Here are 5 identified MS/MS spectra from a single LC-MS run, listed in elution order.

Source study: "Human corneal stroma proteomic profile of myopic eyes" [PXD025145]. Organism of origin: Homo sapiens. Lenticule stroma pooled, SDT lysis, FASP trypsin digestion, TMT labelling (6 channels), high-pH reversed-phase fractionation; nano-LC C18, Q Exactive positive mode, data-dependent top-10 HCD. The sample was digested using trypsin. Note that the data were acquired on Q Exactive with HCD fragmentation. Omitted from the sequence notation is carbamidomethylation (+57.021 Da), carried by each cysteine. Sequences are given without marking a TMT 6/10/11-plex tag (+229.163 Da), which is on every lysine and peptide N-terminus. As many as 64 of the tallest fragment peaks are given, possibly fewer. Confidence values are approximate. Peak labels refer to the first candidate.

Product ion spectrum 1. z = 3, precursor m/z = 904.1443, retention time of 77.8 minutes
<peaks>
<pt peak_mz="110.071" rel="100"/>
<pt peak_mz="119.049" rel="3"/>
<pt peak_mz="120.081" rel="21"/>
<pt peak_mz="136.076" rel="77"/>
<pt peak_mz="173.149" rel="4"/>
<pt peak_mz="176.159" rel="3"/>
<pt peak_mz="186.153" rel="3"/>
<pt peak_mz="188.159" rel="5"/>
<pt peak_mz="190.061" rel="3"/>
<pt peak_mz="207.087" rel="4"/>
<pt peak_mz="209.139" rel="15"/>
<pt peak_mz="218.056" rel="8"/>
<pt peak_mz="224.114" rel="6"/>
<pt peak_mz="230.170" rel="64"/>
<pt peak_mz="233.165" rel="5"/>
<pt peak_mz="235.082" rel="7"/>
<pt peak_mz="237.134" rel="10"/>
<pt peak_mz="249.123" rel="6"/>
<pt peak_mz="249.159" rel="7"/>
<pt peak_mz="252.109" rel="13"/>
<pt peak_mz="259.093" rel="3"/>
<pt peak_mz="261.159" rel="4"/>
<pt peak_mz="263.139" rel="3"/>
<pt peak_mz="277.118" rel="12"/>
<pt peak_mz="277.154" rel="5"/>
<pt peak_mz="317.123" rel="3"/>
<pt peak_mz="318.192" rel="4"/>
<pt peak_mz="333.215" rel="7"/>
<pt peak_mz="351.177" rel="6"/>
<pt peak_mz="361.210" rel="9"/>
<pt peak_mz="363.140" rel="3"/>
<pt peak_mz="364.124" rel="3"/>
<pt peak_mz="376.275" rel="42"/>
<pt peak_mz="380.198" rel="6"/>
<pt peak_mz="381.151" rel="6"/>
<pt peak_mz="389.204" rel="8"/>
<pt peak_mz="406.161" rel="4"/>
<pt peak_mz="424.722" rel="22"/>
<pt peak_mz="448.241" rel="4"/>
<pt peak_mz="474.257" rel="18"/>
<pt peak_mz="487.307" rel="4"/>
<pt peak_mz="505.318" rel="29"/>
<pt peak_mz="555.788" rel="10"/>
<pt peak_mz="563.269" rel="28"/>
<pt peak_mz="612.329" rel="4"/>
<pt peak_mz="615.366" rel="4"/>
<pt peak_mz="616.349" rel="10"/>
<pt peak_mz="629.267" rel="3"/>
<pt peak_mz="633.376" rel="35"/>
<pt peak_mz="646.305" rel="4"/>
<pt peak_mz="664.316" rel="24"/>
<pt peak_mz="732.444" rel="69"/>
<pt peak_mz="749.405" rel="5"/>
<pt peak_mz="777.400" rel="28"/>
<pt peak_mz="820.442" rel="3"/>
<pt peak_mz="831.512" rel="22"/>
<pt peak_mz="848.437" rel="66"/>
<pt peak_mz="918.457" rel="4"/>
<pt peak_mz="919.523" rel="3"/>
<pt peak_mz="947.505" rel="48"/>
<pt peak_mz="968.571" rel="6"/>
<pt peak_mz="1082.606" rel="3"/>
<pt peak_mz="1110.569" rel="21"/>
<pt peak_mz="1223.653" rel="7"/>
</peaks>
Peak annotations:
| m/z | ion |
|---|---|
| 110.071 | imm. H |
| 120.081 | imm. F |
| 136.076 | imm. Y |
| 209.139 | int. HV-CO |
| 224.114 | int. NH-CO |
| 230.170 | whole tag |
| 233.165 | int. IF-CO |
| 237.134 | int. HV |
| 249.123 | int. FE-CO |
| 249.159 | int. YI-CO |
| 252.109 | int. NH |
| 259.093 | int. EE |
| 261.159 | int. IF |
| 263.139 | int. VY |
| 277.118 | int. FE |
| 277.154 | int. YI |
| 333.215 | a1 |
| 351.177 | int. NHV |
| 361.210 | b1 |
| 363.140 | int. ENH-H2O |
| 376.275 | y1 |
| 381.151 | int. ENH |
| 406.161 | int. FEE |
| 448.241 | b2 |
| 487.307 | y2-H2O |
| 505.318 | y2 |
| 563.269 | b3 |
| 615.366 | y3-H2O |
| 616.349 | y3-NH3 |
| 633.376 | y3 |
| 646.305 | b4-H2O |
| 664.316 | b4 |
| 732.444 | y4 |
| 749.405 | a5 |
| 777.400 | b5 |
| 820.442 | a6 |
| 831.512 | y5 |
| 848.437 | b6 |
| 947.505 | b7 |
| 968.571 | y6 |
| 1082.606 | y7 |
| 1110.569 | b8 |
| 1223.653 | b9 |
Sequences that fit: {"MSDTLAVYIFEENHVVQEK": 0.99}

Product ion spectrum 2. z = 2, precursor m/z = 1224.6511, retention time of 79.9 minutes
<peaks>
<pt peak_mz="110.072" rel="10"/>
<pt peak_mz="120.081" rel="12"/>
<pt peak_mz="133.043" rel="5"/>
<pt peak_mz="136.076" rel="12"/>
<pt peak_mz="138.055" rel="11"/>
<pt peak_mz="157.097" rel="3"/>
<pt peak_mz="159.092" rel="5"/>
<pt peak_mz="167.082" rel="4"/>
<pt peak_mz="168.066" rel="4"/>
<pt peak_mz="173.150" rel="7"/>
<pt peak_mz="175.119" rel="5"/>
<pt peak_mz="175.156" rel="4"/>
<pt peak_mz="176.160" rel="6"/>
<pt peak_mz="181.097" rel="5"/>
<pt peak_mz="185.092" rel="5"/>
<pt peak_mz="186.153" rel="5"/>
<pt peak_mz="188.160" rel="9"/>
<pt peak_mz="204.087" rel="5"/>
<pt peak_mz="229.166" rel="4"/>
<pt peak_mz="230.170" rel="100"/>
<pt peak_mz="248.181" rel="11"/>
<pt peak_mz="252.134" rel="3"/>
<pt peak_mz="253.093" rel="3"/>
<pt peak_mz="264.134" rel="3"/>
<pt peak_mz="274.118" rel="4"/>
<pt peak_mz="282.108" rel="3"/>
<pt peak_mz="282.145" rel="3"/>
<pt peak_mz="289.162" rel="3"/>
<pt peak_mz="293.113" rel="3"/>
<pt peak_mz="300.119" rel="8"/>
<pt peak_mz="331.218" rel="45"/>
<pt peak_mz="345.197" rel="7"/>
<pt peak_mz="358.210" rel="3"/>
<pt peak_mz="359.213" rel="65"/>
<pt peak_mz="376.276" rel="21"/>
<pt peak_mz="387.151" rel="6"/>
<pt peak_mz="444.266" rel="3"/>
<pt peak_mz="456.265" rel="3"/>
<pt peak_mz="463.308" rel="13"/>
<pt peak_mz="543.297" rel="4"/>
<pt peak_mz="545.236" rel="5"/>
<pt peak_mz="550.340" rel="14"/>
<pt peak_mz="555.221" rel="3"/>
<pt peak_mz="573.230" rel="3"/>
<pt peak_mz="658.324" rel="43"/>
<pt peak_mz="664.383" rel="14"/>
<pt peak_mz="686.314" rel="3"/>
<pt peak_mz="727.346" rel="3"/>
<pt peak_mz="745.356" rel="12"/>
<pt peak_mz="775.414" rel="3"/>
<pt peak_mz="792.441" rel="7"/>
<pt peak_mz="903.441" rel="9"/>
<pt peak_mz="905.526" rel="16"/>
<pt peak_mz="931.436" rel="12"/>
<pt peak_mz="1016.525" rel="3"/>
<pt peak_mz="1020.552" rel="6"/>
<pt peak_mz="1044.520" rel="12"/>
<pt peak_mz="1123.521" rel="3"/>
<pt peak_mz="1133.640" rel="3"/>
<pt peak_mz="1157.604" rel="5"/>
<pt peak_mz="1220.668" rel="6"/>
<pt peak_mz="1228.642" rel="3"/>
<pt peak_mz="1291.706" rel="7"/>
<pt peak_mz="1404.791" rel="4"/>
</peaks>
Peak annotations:
| m/z | ion |
|---|---|
| 157.097 | int. PS-CO |
| 159.092 | imm. W |
| 167.082 | int. PS-H2O |
| 185.092 | int. PS |
| 230.170 | whole tag |
| 274.118 | int. SW |
| 282.108 | int. PSD-H2O |
| 300.119 | int. PSD |
| 331.218 | a1 |
| 359.213 | b1 |
| 376.276 | y1 |
| 387.151 | int. PSDS |
| 456.265 | b2 |
| 463.308 | y2 |
| 543.297 | b3 |
| 550.340 | y3 |
| 573.230 | int. PSDSW |
| 658.324 | b4 |
| 664.383 | y4 |
| 686.314 | int. PSDSWL |
| 727.346 | b5-H2O |
| 745.356 | b5 |
| 775.414 | y5-NH3 |
| 792.441 | y5 |
| 903.441 | a6 |
| 905.526 | y6 |
| 931.436 | b6 |
| 1016.525 | a7 |
| 1020.552 | y7 |
| 1044.520 | b7 |
| 1133.640 | y8 |
| 1157.604 | b8 |
| 1220.668 | y9 |
| 1228.642 | b9 |
| 1291.706 | y10 |
| 1404.791 | y11 |
Sequences that fit: {"EPSDSWLIASLDLQNSSK": 0.99}

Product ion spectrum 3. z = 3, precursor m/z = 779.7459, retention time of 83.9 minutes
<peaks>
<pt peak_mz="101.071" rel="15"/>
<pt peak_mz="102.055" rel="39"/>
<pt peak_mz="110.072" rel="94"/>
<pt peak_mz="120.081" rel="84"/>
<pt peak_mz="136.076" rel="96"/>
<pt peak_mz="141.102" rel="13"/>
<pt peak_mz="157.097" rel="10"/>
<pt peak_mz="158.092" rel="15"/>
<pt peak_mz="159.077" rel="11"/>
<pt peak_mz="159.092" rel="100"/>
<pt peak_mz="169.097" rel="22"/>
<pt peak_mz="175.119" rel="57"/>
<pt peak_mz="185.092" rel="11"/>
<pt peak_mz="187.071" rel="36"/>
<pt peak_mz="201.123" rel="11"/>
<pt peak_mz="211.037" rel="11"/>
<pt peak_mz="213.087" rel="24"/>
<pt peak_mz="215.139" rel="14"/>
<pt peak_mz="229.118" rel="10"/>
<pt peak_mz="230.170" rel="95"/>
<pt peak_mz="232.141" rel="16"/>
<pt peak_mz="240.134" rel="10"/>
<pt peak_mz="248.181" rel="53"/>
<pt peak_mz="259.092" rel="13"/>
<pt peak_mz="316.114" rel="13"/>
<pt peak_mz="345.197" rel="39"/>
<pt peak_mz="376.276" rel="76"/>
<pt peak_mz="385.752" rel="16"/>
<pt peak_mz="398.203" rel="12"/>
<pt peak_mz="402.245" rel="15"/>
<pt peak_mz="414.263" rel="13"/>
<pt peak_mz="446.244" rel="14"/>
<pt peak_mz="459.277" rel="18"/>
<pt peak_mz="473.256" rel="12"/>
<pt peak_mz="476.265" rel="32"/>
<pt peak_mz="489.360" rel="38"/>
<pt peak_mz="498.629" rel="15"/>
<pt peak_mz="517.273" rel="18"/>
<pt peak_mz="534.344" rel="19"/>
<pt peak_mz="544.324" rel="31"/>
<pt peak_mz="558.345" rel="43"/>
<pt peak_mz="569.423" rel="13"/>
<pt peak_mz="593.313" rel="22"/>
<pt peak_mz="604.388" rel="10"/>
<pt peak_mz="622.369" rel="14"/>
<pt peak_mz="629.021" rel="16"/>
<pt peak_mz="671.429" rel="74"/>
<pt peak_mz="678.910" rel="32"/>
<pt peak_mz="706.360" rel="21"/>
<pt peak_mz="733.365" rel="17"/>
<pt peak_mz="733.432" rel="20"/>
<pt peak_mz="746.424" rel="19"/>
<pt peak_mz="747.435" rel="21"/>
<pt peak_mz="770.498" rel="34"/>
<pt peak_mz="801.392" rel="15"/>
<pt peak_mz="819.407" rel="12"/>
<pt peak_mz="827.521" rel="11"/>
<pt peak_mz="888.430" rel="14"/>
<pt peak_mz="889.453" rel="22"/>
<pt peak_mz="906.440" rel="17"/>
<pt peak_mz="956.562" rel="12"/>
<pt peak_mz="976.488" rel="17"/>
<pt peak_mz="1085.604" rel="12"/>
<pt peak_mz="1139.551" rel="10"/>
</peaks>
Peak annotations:
| m/z | ion |
|---|---|
| 102.055 | imm. E |
| 136.076 | imm. Y |
| 158.092 | y1-NH3 |
| 175.119 | y1 |
| 230.170 | whole tag |
| 232.141 | y2 |
| 316.114 | int. GEE |
| 459.277 | b3 |
| 476.265 | y4 |
| 558.345 | b4 |
| 671.429 | b5 |
| 733.365 | y7 |
| 770.498 | b6 |
| 827.521 | b7 |
| 889.453 | y9 |
| 956.562 | b8 |
| 976.488 | y10 |
| 1085.604 | b9 |
| 1139.551 | y11 |
Sequences that fit: {"AASVLVGEELYSGVAADLMGR": 0.99}

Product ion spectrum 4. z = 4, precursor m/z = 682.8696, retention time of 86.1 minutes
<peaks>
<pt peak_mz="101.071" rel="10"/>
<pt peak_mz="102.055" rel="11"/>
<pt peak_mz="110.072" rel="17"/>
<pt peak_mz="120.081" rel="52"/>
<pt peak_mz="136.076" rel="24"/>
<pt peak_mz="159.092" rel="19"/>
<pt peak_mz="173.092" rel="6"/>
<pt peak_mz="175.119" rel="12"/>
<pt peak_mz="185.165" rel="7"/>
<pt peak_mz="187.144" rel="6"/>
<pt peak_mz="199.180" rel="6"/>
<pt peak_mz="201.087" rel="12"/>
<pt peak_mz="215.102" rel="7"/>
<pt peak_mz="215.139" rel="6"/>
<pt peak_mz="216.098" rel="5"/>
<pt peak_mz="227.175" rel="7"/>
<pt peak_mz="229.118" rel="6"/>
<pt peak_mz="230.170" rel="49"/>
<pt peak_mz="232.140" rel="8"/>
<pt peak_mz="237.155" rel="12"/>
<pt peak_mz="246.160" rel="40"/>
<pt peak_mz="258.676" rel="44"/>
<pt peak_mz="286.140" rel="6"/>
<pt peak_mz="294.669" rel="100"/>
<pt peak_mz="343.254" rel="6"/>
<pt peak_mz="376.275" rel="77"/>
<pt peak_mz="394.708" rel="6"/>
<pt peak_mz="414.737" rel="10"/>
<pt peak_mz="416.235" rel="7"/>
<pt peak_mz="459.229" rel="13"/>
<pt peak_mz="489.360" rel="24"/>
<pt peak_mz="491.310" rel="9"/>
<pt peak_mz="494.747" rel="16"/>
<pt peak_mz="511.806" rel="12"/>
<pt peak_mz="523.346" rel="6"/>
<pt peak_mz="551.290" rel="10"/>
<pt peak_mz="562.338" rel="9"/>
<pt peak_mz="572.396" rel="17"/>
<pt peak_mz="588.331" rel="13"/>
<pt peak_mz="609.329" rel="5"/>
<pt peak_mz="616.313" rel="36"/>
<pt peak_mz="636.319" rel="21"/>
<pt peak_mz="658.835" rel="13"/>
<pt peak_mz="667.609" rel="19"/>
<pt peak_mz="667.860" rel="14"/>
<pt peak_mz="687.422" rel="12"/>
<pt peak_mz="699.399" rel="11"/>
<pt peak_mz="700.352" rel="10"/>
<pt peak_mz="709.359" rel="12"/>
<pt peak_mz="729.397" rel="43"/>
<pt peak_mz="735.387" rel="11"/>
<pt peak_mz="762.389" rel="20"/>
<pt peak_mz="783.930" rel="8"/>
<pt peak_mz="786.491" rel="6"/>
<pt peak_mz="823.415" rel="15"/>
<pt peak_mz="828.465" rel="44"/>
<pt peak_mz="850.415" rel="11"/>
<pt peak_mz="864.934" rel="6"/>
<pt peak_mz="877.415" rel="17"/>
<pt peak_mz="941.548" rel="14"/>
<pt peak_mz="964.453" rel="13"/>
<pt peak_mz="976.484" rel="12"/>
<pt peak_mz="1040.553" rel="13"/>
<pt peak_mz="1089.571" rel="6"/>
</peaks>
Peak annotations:
| m/z | ion |
|---|---|
| 101.071 | imm. Q |
| 102.055 | imm. E |
| 110.072 | imm. H |
| 136.076 | imm. Y |
| 230.170 | whole tag |
| 376.275 | y1 |
| 416.235 | b2 |
| 562.338 | y3 |
| 636.319 | b4 |
| 699.399 | y4 |
| 735.387 | b5 |
| 850.415 | b6 |
| 964.453 | b7 |
Sequences that fit: {"ADGYVDNLAEAVDLLLQHADK": 0.90}

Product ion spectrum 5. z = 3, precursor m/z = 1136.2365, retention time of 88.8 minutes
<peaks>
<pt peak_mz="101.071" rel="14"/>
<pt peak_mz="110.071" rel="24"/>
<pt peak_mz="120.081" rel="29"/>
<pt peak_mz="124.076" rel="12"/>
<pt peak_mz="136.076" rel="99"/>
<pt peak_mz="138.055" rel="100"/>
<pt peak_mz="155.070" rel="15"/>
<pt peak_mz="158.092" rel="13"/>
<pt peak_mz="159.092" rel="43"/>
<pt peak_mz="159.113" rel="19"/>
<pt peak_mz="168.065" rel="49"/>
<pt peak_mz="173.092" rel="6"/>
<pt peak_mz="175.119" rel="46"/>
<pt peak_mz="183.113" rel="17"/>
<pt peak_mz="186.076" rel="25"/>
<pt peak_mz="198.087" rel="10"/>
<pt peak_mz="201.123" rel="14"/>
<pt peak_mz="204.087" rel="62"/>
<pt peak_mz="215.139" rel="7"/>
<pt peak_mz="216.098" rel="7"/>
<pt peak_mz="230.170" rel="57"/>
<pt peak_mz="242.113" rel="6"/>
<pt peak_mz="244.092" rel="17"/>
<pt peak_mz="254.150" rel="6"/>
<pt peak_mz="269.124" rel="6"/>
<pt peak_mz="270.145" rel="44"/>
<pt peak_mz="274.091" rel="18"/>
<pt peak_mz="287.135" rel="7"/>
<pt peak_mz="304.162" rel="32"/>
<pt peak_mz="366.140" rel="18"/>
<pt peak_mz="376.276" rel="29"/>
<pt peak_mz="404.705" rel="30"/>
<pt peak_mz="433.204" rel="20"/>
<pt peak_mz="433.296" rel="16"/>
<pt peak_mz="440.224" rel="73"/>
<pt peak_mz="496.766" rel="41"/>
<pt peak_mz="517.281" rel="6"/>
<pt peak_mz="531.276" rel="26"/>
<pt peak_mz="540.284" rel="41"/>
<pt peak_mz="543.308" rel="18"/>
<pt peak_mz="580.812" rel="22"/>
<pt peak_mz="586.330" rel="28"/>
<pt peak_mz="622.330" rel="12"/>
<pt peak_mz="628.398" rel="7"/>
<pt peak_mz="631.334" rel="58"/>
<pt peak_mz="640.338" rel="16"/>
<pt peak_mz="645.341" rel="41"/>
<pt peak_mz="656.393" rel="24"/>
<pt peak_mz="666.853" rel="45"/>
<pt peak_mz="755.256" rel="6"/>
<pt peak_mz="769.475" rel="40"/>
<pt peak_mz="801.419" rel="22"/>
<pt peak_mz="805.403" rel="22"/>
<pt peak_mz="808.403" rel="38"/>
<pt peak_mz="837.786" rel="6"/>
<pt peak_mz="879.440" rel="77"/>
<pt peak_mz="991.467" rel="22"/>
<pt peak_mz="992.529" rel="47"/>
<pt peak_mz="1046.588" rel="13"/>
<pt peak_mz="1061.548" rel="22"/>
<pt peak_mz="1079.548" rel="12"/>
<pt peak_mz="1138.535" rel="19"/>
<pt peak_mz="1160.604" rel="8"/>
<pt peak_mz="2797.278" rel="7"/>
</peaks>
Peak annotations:
| m/z | ion |
|---|---|
| 101.071 | imm. Q |
| 120.081 | imm. F |
| 136.076 | imm. Y |
| 158.092 | y1-NH3 |
| 175.119 | y1 |
| 198.087 | int. ASG-H2O |
| 216.098 | int. ASG |
| 230.170 | whole tag |
| 244.092 | int. AGD |
| 287.135 | y2-NH3 |
| 304.162 | y2 |
| 433.204 | y3 |
| 517.281 | b3 |
| 645.341 | b4 |
| 805.403 | y7 |
| 808.403 | b5 |
| 879.440 | b6 |
| 991.467 | y9 |
| 992.529 | b7 |
| 1061.548 | b8-H2O |
| 1079.548 | b8 |
| 1138.535 | y10 |
| 1160.604 | b9-H2O |
Sequences that fit: {"EGTQYALSVTALYASGAGDALFGEGTTLEER": 0.90}